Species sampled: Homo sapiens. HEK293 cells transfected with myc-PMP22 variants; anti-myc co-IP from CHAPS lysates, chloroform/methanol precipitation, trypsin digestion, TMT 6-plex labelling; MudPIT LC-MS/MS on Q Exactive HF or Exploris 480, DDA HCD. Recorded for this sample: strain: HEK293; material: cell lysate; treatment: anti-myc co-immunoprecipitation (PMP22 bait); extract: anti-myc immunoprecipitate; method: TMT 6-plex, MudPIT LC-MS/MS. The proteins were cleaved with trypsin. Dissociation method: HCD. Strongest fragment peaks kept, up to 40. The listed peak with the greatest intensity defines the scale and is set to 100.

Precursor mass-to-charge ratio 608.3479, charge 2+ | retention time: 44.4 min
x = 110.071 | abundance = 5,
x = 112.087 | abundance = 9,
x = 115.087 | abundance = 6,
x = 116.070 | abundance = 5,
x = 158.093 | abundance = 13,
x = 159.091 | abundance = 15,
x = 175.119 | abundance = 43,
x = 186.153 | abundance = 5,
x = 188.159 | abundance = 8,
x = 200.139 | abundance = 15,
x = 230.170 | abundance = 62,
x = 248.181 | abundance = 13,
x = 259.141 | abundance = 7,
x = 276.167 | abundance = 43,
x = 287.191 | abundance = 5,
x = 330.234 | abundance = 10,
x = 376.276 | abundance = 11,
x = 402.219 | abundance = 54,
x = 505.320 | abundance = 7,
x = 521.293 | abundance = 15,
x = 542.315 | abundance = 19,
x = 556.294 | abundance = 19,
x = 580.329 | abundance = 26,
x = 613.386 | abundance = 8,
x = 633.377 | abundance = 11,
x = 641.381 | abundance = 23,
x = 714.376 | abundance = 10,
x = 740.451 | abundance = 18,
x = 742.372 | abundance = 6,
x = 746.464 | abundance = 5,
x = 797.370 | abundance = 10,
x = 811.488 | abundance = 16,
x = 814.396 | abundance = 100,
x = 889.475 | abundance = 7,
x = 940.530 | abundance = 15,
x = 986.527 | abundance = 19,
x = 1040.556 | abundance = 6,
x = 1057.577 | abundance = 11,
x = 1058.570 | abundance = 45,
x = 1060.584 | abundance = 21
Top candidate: [TMT6plex]-PSQVVAETR
Confidence in the match: 99%
Calculated monoisotopic mass: 1214.6822 Da; Precursor error: -0.8 ppm; Cleavages seen: 7 of 8; Protein: Elongation factor 2 (EEF2, P13639); Position in protein: 831-839; Observed mass: 1214.681 Da; Order not shown by the fragments: S2-Q3
Interpreted peaks:
230.170	cleaved tag
276.167	y_2
175.119	y_1
641.381	b_4
542.315	b_3
740.451	b_5
811.488	b_6
940.530	b_7
158.093	y_1-NH3
112.087	imm(R-NH3)
613.386	a_4
259.141	y_2-NH3
889.475	y_8